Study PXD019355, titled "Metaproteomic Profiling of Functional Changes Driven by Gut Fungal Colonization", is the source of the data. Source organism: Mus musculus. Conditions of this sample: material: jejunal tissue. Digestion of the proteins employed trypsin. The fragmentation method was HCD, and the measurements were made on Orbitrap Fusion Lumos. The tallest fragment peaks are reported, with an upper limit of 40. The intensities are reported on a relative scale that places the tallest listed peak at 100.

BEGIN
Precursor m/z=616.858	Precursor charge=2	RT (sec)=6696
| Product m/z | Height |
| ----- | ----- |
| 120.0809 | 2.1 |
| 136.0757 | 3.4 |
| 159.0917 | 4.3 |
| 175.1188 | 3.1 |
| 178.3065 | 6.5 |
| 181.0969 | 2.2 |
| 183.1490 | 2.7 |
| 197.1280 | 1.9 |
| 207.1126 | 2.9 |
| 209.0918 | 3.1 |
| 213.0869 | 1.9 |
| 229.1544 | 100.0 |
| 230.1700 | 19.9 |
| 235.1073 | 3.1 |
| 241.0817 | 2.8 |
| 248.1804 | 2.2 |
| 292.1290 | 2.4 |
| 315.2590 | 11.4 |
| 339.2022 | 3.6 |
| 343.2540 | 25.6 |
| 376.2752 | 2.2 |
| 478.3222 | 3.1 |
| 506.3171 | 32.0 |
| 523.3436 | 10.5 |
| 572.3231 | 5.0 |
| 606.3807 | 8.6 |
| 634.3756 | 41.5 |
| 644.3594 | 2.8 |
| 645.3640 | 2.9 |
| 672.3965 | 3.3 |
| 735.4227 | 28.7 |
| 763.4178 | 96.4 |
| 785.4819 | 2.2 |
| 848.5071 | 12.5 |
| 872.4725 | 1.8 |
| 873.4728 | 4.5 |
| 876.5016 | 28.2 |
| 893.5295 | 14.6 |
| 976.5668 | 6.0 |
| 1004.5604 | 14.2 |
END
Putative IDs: {"(tmt)-LYQELQPL": 0.99}
Elemental formula: C55[13C]4H94N11[15N]O16
Theoretical neutral mass: 1231.7015 Da
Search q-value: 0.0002
Neutral mass: 1231.701 Da
Specificity: one end was not made by the enzyme
Order not fixed by the main ion series: P7-L8
Ion assignments:
y2	229.15
b1	343.25
b2	506.32
b3	634.38
b4	763.42
b5	876.50
b6	1004.56
y3-H2O	339.20
a1	315.26
a2	478.32
a3	606.38
a4	735.42
a5	848.51
a6	976.57
int YQ	292.13
Y immonium	136.08
whole tag	230.17